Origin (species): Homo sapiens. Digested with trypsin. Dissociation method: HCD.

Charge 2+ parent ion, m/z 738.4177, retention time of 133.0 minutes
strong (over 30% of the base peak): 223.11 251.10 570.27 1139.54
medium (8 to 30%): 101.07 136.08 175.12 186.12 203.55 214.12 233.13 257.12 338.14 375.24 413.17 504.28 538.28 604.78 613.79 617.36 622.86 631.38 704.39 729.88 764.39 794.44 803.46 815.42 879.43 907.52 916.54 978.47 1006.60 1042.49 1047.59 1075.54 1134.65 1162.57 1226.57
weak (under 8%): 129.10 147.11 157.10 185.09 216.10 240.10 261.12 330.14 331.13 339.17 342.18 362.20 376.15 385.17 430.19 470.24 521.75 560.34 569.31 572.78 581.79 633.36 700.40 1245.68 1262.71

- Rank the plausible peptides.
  {"NVQQVIYATGALAK": "99%"}

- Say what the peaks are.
  907.52: y9; 186.12: a2; 794.44: y8; 1006.60: y10; 136.08: immonium Y; 214.12: b2; 101.07: immonium Q; 622.86: y12-H2O++; 1134.65: y11; 631.38: y7; 504.28: internal-QVIY; 342.18: b3; 560.34: y6; 470.24: b4; 1262.71: y12; 1245.68: y12-NH3; 129.10: y1-H2O; 569.31: b5; 147.11: y1